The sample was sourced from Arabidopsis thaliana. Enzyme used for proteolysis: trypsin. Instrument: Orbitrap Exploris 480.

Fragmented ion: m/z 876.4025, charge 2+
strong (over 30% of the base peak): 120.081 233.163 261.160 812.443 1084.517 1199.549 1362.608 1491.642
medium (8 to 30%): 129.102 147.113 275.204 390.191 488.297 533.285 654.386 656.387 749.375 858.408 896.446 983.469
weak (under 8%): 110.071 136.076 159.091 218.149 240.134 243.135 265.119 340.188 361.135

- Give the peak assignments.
  imm. F (120.081), y(1)-H2O (129.102), imm. Y (136.076), y(1) (147.113), a(2) (233.163), int IE (243.135), b(2) (261.160), y(2) (275.204), y(4) (533.285), y(6) (749.375), y(7) (896.446), y(8) (983.469), y(9) (1084.517), y(10) (1199.549), y(11) (1362.608), y(12) (1491.642)

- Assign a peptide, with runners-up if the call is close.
  FIEYDTSFSEEEKK, 99%

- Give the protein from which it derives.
  Peptidyl-prolyl cis-trans isomerase FKBP62 (FKBP62, Q38931), residues 429 to 442; the same sequence is also encoded elsewhere (other genes: 3).

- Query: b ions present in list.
  b2.

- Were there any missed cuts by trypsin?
  The peptide has 1, after K13.

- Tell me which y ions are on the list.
  y1, y2, y4, y6, y7, y8, y9, y10, y11 and y12.